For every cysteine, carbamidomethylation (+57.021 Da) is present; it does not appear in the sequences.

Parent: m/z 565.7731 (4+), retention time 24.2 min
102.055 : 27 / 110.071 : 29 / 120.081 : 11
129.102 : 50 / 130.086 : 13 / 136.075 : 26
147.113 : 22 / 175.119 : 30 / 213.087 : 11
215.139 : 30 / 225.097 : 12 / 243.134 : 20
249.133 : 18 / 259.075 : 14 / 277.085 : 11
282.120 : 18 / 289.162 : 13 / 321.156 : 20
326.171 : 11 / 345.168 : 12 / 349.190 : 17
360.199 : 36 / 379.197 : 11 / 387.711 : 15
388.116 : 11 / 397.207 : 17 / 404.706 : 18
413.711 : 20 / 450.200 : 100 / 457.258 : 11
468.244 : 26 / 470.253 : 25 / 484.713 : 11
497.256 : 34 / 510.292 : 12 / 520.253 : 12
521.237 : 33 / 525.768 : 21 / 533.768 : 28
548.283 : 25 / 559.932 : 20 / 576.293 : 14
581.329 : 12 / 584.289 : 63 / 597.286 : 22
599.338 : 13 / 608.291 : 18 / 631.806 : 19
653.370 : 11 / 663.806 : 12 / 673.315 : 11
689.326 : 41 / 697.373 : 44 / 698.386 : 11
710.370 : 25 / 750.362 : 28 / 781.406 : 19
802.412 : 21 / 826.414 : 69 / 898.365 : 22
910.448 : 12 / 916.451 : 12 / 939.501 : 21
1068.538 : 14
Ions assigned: y1 at 175.119; y2 at 289.162; y3 at 360.199; y4 at 497.256; y4^2 at 249.133; y5 at 584.289; y6 at 697.373; y6^2 at 349.190; y7 at 826.414; y7^2 at 413.711; y8 at 939.501; y8^2 at 470.253; y9 at 1068.538; y10^2 at 608.291; b2^2 at 129.102; b3^3 at 130.086; b6 at 689.326; b6^2 at 345.168; b7 at 802.412; b8 at 916.451; y7-H2O^2 at 404.706; y9-H2O^2 at 525.768; y10-CH4SO^2 at 576.293; y11-H2O^2 at 663.806; internal EI-CO at 215.139; internal SH at 225.097; internal EI at 243.134; internal EM[Oxidation]-H2O at 259.075; internal EM[Oxidation] at 277.085; imm. E at 102.055; imm. H at 110.071
Peptide call: KKMEGDLNEM[Oxidation]EIQ[Deamidated]LSHANR
Match confidence: 0.99
Not ruled out: -
PTMs: oxidation on M10 and deamidation on Q13
Elemental formula: C92H154N28O34S2
Monoisotopic mass: 2259.0624 Da
Cleavages seen: 15 of 18
Order not shown by the fragments: E4-D6

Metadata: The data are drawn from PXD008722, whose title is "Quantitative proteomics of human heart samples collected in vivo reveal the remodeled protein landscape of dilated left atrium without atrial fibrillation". Material from Homo sapiens was analysed. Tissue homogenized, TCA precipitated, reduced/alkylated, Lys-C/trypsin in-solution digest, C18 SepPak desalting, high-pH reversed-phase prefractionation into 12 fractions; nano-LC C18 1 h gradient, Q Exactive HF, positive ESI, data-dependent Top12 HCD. Sample conditions: material: right atrium biopsy; clinical group: mitral valve regurgitation; fraction: 11. Proteolysis: trypsin. Note that fragmentation was by HCD.